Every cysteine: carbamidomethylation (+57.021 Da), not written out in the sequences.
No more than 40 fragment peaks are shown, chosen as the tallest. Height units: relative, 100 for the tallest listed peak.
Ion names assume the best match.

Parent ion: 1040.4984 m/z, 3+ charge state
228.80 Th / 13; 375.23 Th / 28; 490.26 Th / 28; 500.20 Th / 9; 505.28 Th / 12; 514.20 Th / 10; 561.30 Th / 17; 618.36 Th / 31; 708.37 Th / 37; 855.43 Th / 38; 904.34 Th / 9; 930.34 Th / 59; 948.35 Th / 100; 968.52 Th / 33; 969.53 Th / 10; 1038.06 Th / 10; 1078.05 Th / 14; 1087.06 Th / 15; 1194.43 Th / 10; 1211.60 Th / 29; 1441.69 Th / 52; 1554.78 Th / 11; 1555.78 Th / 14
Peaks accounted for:
- y3 +TVR, 375.23
- y4 +D, 490.26
- y5 +A, 561.30
- y6 +F, 708.37
- y7 +F, 855.43
- y8 +L, 968.52
- y10 +NE, 1211.60
- y12 +TE, 1441.69
- y13 +L, 1554.78
- b8, 948.35
- y19-NH3^2, 1078.05
- b8-H2O, 930.34
- b9-H2O^2, 514.20
- internal PPPVN, 505.28
- internal PPPVNL, 618.36
- y13 13C, 1555.78
ID: HCEDFTGTPPPVNLLTENELFFADTVR (prob. 90%)
Modified residues: only the fixed ones
Calculated mass: 3118.4706 Da
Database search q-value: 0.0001
From protein: Short/branched chain specific acyl-CoA dehydrogenase, mitochondrial (acdh-1, H2KZG6)
Position in protein: 34-60
Neutral mass: 3118.473 Da
Order taken from the database: H1-T8, P9-L14, T16-E17, N18-E19, T25-R27

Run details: The sample is from Caenorhabditis elegans. Sample conditions: material: whole animals, neuronal proteins labelled by TurboID; genotype: pkc-1(nj3) loss of function; pan-neuronal TurboID; time: young adult; extract: streptavidin-enriched proteins, total peptides. Protease for the digest: trypsin. Setup: Q Exactive HF, HCD.